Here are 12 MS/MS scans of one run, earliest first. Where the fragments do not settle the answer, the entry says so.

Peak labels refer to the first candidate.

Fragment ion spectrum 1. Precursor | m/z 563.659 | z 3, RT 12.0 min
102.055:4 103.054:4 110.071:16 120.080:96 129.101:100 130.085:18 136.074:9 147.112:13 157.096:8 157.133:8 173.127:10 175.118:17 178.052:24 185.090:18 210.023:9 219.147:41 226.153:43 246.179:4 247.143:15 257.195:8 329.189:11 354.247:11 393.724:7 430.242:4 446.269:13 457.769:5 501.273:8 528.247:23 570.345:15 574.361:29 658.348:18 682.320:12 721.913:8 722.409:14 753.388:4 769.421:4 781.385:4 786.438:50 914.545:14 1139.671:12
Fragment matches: {"147.112": "y1", "574.361": "y5", "786.438": "y7", "393.724": "y7^2", "914.545": "y8", "457.769": "y8^2", "1139.671": "y10", "570.345": "y10^2", "721.913": "y13^2", "247.143": "b2", "129.101": "y1-H2O", "130.085": "y1-NH3", "769.421": "y7-NH3", "219.147": "a2", "226.153": "internal PK", "257.195": "internal KK", "354.247": "internal PKK", "120.080": "F immonium", "722.409": "y13^2 M+1"}
Plausible peptides:
  VFTTTPKKPN[Deamidated]SALRK: 0.85
Bonds covered: 6 of 14 | Measured neutral mass: 1687.955 Da | Order taken from the database: V1-F2, P6-K7, P9-N10, S11-R14

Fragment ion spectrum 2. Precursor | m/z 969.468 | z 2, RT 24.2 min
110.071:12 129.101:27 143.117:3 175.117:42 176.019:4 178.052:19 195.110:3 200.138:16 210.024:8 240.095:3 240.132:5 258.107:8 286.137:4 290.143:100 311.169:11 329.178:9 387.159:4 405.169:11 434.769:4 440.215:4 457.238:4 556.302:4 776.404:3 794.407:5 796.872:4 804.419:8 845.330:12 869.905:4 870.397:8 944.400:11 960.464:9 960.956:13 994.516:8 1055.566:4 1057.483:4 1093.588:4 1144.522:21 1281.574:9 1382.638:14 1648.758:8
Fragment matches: {"175.117": "y1", "290.143": "y2", "405.169": "y3", "845.330": "y6", "944.400": "y7", "1057.483": "y8", "1144.522": "y9", "1281.574": "y10", "1382.638": "y11", "869.905": "y14^2", "200.138": "b2", "329.178": "b3", "457.238": "b4", "556.302": "b5", "794.407": "b7", "994.516": "b9", "1093.588": "b10", "387.159": "y3-H2O", "796.872": "y13-NH3^2", "311.169": "b3-H2O", "440.215": "b4-NH3", "776.404": "b7-H2O", "960.464": "precursor-H2O^2", "960.956": "precursor-NH3^2", "240.095": "internal EQ-H2O", "258.107": "internal EQ", "110.071": "H immonium"}
Plausible peptides:
  AKEQVTHSLVYNYN[Deamidated]DR: 0.99
Bonds covered: 12 of 15 | Measured neutral mass: 1936.921 Da | Order taken from the database: A1-K2, Y11-Y13

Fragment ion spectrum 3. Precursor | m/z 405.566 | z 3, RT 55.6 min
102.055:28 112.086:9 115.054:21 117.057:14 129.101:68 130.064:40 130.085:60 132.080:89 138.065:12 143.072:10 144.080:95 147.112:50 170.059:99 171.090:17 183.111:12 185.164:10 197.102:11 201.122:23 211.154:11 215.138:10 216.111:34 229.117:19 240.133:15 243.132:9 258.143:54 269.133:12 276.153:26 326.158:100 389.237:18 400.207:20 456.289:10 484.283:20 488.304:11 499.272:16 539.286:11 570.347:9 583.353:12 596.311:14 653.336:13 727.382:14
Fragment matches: {"147.112": "y1", "276.153": "y2", "389.237": "y3", "488.304": "y4", "400.207": "b2", "499.272": "b3", "727.382": "b5", "129.101": "y1-H2O", "130.085": "y1-NH3", "258.143": "y2-H2O", "216.111": "a1", "484.283": "internal RVVE", "102.055": "E immonium", "112.086": "R-NH3 immonium"}
Plausible peptides:
  [Carbamidomethyl]-WRVVEVLEK: 0.50
Measured neutral mass: 1213.676 Da

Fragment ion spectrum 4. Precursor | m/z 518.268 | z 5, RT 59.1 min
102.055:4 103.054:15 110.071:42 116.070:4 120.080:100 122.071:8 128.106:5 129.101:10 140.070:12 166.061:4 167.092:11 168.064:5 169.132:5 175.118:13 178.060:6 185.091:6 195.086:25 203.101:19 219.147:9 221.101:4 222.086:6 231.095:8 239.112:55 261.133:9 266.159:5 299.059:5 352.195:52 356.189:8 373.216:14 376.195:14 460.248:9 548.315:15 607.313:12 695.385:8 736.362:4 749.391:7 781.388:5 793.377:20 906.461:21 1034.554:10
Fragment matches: {"175.118": "y1", "373.216": "y3", "460.248": "y4", "607.313": "y5", "736.362": "y6", "793.377": "y7", "906.461": "y8", "1034.554": "y9", "781.388": "y14^2", "239.112": "b2", "352.195": "b3", "548.315": "b5", "695.385": "b6", "356.189": "y3-NH3", "749.391": "y14-CH4SO^2", "221.101": "b2-H2O", "167.092": "internal GH-CO", "185.091": "internal SP", "195.086": "internal GH", "203.101": "internal TE-CO", "231.095": "internal TE", "266.159": "internal HK", "102.055": "E immonium", "110.071": "H immonium", "120.080": "F immonium"}
Plausible peptides:
  THIPVFVTESM[Oxidation]VGHKLGEFSPTR isolated at M+2: 0.99
Bonds covered: 13 of 22 | Measured neutral mass: 2586.304 Da (M+2 peak) | Order taken from the database: T1-H2, P4-V5, V7-E9, S10-H14, P21-T22

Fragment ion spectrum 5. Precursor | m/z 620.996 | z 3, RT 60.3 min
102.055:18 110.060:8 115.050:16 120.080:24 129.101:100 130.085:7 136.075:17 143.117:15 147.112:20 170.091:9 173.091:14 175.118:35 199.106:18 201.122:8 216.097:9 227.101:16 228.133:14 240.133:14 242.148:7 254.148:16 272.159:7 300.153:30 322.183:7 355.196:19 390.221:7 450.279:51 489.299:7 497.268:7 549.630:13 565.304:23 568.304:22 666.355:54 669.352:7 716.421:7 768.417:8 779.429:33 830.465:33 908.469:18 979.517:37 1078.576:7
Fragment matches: {"175.118": "y1", "322.183": "y2", "450.279": "y3", "565.304": "y4", "666.355": "y5", "779.429": "y6", "390.221": "y6^2", "908.469": "y7", "979.517": "y8", "1078.576": "y9", "115.050": "b1", "216.097": "b2", "199.106": "internal TP", "227.101": "internal PE", "242.148": "internal AAV", "300.153": "internal VAE", "355.196": "internal PEK", "497.268": "internal PEKAA", "568.304": "internal PEKAAA", "102.055": "E immonium", "120.080": "F immonium"}
Plausible peptides:
  [Carbamyl]-ATPEKAAAVAELTDKFR: 0.80
Measured neutral mass: 1859.966 Da

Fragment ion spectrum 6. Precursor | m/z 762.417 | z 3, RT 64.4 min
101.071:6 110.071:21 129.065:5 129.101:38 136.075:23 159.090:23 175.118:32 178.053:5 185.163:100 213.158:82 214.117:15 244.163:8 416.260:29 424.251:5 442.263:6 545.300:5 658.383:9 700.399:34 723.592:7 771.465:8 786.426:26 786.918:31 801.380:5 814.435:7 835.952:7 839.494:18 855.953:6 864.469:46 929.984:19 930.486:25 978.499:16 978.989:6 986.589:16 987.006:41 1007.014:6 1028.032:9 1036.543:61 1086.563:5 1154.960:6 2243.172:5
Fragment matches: {"175.118": "y1", "416.260": "y4", "545.300": "y5", "658.383": "y6", "771.465": "y7", "986.589": "y9", "700.399": "y13^2", "786.426": "y15^2", "835.952": "y16^2", "864.469": "y17^2", "929.984": "y18^2", "987.006": "y19^2", "1036.543": "y20^2", "213.158": "b2", "855.953": "y17-NH3^2", "978.499": "y19-NH3^2", "1028.032": "y20-NH3^2", "185.163": "a2", "101.071": "internal GA-CO", "129.065": "internal GA", "214.117": "internal VN", "930.486": "y18^2 M+1"}
Plausible peptides:
  IVVNMGVGDAARDSKLIEGAIR isolated at M+1: 0.99
Bonds covered: 13 of 21 | Measured neutral mass: 2284.229 Da (M+1 peak) | Order taken from the database: I1-V2, G8-D9, A10-D13, S14-K15, G19-I21

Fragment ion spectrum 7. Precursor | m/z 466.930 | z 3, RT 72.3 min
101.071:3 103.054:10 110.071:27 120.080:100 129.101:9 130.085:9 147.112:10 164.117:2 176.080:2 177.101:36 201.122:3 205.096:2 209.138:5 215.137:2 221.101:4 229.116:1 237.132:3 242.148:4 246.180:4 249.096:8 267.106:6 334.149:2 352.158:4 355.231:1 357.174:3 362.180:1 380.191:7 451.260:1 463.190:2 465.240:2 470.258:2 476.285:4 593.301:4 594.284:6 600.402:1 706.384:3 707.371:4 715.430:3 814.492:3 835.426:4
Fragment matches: {"147.112": "y1", "246.180": "y2", "600.402": "y5", "715.430": "y6", "814.492": "y7", "476.285": "y8^2", "205.096": "b2", "129.101": "y1-H2O", "130.085": "y1-NH3", "177.101": "a2", "201.122": "internal DL-CO", "209.138": "internal HV-CO", "229.116": "internal DL", "237.132": "internal HV", "242.148": "internal LQ", "249.096": "internal EH-H2O", "267.106": "internal EH", "352.158": "internal HVD", "355.231": "internal LQL", "357.174": "internal DLQ", "362.180": "internal LEH-H2O", "380.191": "internal LEH", "465.240": "internal HVDL", "470.258": "internal DLQL", "101.071": "Q immonium", "110.071": "H immonium", "120.080": "F immonium"}
Plausible peptides:
  GFLEHVDLQLVK isolated at M+1: 0.95
Bonds covered: 7 of 11 | Measured neutral mass: 1397.768 Da (M+1 peak) | Order taken from the database: G1-F2, L3-E4, L8-L10

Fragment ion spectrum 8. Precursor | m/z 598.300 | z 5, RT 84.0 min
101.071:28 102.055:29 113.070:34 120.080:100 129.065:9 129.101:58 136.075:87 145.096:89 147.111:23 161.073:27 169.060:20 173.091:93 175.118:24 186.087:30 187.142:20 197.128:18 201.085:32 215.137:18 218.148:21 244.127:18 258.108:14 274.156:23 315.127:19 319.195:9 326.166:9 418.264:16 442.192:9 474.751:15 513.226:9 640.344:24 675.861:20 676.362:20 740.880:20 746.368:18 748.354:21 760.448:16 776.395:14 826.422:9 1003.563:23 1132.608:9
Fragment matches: {"147.111": "y1", "218.148": "y2", "319.195": "y3", "418.264": "y4", "760.448": "y7", "1003.563": "y10", "1132.608": "y11", "640.344": "y12^2", "675.861": "y13^2", "826.422": "y16^2", "173.091": "b2", "244.127": "b3", "129.101": "y1-H2O", "513.226": "b6-H2O", "145.096": "a2", "186.087": "internal GQ", "187.142": "internal TL-CO", "197.128": "internal TL-H2O", "201.085": "internal AE", "215.137": "internal TL", "258.108": "internal QE", "315.127": "internal GQE", "101.071": "Q immonium", "102.055": "E immonium", "120.080": "F immonium", "136.075": "Y immonium", "676.362": "y13^2 M+1"}
Plausible peptides:
  TAAASEYTLGQEITAEAFESGVKVDVTAK isolated at M+1: 0.85
Bonds covered: 12 of 28 | Measured neutral mass: 2986.464 Da (M+1 peak) | Order taken from the database: T1-A2, A4-I13, T14-E16, S20-V22, K23-D25

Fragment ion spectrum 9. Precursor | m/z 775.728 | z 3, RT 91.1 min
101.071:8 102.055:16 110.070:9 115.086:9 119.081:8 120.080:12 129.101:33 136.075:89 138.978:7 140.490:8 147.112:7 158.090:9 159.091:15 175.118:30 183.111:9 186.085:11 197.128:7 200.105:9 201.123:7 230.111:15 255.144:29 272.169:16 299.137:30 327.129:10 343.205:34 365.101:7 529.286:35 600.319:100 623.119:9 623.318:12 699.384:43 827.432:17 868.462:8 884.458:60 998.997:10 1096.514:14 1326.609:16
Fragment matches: {"175.118": "y1", "272.169": "y2", "343.205": "y3", "529.286": "y4", "600.319": "y5", "699.384": "y6", "827.432": "y7", "884.458": "y8", "998.997": "y17^2", "327.129": "b2", "1096.514": "b8", "1326.609": "b10", "158.090": "y1-NH3", "255.144": "y2-NH3", "299.137": "a2", "186.085": "internal GQ", "101.071": "Q immonium", "102.055": "E immonium", "136.075": "Y immonium", "159.091": "W immonium"}
Plausible peptides:
  YYLEREIETELGQVAWAPR isolated at M+2: 0.99
Bonds covered: 11 of 18 | Measured neutral mass: 2324.162 Da (M+2 peak) | Order taken from the database: L3-E8, T9-E10

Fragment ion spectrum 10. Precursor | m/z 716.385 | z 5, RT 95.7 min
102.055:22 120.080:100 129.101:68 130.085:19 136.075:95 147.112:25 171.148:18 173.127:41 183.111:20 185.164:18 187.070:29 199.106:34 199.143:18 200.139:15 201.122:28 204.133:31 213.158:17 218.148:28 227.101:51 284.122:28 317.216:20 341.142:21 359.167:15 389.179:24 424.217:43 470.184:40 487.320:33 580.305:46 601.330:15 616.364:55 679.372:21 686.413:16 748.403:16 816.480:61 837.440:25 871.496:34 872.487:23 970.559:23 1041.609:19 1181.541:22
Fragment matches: {"147.112": "y1", "218.148": "y2", "317.216": "y3", "487.320": "y5", "616.364": "y6", "816.480": "y8", "359.167": "b3", "129.101": "y1-H2O", "130.085": "y1-NH3", "200.139": "y2-H2O", "201.122": "y2-NH3", "284.122": "internal PEG", "341.142": "internal PEGG", "470.184": "internal PEGGE", "102.055": "E immonium", "120.080": "F immonium", "136.075": "Y immonium"}
Plausible peptides:
  NPFKTEFQVVNLDKLAALYPEGGEVTVEGLVAK isolated at M+2: 0.55
Measured neutral mass: 3576.889 Da (M+2 peak)

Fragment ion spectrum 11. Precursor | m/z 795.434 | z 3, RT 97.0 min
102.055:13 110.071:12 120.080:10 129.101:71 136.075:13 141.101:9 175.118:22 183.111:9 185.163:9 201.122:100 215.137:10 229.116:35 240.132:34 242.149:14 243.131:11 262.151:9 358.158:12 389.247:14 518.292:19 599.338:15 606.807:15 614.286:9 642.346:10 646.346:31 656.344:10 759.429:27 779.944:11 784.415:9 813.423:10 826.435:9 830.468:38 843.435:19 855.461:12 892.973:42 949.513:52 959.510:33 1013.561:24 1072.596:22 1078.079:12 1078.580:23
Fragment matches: {"175.118": "y1", "389.247": "y3", "518.292": "y4", "646.346": "y5", "759.429": "y6", "830.468": "y7", "959.510": "y8", "1072.596": "y9", "843.435": "y15^2", "892.973": "y16^2", "949.513": "y17^2", "1013.561": "y18^2", "1078.079": "y19^2", "229.116": "b2", "358.158": "b3", "599.338": "b5", "606.807": "b11^2", "656.344": "b12^2", "642.346": "y11-NH3^2", "201.122": "a2", "215.137": "internal LT", "242.149": "internal LQ", "243.131": "internal LE", "102.055": "E immonium", "1078.580": "y19^2 M+1"}
Plausible peptides:
  DLEKLVGRDGEVLEALQELTR isolated at M+1: 0.90
Bonds covered: 14 of 20 | Measured neutral mass: 2383.280 Da (M+1 peak) | Order taken from the database: D1-L2, G7-E11, L19-T20

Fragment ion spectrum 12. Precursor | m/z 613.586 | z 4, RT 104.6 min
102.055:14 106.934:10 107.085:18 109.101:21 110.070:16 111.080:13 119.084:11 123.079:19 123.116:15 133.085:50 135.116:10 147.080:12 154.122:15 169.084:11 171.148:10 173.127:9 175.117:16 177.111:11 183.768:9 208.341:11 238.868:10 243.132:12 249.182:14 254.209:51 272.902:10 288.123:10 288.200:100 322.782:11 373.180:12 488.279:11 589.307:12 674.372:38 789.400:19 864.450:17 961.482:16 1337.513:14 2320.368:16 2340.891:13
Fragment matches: {"175.117": "y1", "288.200": "y2", "674.372": "y6", "789.400": "y7", "961.482": "y9", "864.450": "b8", "589.307": "b11^2", "102.055": "E immonium", "110.070": "H immonium"}
Plausible peptides:
  QGLHIDSLLEAVVLTADASLDLR isolated at M+2: 0.90
Bonds covered: 7 of 22 | Measured neutral mass: 2450.315 Da (M+2 peak) | Order taken from the database: Q1-L8, L9-A11, V12-L14, T15-A16, A18-D21

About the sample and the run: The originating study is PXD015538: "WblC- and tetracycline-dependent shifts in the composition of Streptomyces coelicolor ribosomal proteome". Sample organism: Streptomyces coelicolor A3(2). Sample details: strain: A3(2); material: 70S ribosome fraction; genotype: wild type; treatment: untreated. Digested with trypsin. Which instrument and fragmentation? Q Exactive and HCD.